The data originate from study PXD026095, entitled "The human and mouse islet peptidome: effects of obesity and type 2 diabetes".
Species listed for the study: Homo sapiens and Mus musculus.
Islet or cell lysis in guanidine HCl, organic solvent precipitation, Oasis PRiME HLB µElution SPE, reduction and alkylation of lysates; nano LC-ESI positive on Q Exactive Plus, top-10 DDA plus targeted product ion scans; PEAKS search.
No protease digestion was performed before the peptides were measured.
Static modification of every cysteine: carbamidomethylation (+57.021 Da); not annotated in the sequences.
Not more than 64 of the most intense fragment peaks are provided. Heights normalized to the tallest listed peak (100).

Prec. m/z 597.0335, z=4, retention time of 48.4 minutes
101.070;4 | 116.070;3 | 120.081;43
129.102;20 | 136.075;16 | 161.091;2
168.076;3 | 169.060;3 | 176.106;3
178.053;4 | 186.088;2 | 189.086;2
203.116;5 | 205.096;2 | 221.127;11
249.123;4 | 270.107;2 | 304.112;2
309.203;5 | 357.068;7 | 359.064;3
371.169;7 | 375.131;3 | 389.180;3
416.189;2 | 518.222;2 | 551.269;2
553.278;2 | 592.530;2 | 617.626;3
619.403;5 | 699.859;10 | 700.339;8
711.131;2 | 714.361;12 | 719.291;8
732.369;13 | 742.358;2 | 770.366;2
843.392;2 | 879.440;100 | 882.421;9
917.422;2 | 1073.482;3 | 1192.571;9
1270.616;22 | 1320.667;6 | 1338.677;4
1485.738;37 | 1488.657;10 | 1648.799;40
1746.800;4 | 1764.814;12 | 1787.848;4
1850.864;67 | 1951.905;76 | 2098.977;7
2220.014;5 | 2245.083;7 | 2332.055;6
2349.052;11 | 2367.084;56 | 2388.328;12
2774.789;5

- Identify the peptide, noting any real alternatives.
  - QGTFTSDYSKYLDSRRAQDF | 99%

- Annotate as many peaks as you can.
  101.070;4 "a(1)+" | 116.070;3 "unknown" | 120.081;43 "imm. F"
129.102;20 "unknown" | 136.075;16 "imm. Y" | 161.091;2 "int(TS-CO)"
168.076;3 "b(2)-H2O+" | 169.060;3 "b(2)-NH3+" | 176.106;3 "unknown"
178.053;4 "unknown" | 186.088;2 "b(2)+" | 189.086;2 "int(TS)"
203.116;5 "unknown" | 205.096;2 "unknown" | 221.127;11 "int(TF-CO)"
249.123;4 "int(TF)" | 270.107;2 "b(3)-NH3+" | 304.112;2 "int(TSD)"
309.203;5 "unknown" | 357.068;7 "unknown" | 359.064;3 "unknown"
371.169;7 "unknown" | 375.131;3 "unknown" | 389.180;3 "unknown"
416.189;2 "b(4)-H2O+" | 518.222;2 "b(5)-NH3+" | 551.269;2 "unknown"
553.278;2 "unknown" | 592.530;2 "p-H2O++++" | 617.626;3 "y(15)+++"
619.403;5 "unknown" | 699.859;10 "y(11)++" | 700.339;8 "y(17)+++"
711.131;2 "unknown" | 714.361;12 "unknown" | 719.291;8 "b(7)-H2O+"
732.369;13 "unknown" | 742.358;2 "unknown" | 770.366;2 "unknown"
843.392;2 "unknown" | 879.440;100 "y(7)+" | 882.421;9 "y(14)++"
917.422;2 "y(15)-NH3++" | 1073.482;3 "unknown" | 1192.571;9 "unknown"
1270.616;22 "y(10)+" | 1320.667;6 "unknown" | 1338.677;4 "unknown"
1485.738;37 "y(12)+" | 1488.657;10 "b(13)-H2O+" | 1648.799;40 "y(13)+"
1746.800;4 "y(14)-NH3+" | 1764.814;12 "unknown" | 1787.848;4 "unknown"
1850.864;67 "y(15)+" | 1951.905;76 "y(16)+" | 2098.977;7 "y(17)+"
2220.014;5 "b(19)+" | 2245.083;7 "unknown" | 2332.055;6 "unknown"
2349.052;11 "unknown" | 2367.084;56 "unknown" | 2388.328;12 "unknown"
2774.789;5 "unknown"

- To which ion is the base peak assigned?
  The signal at m/z 879.440 corresponds to y(7)+, namely the last 7 residues (SRRAQDF), charge 1+.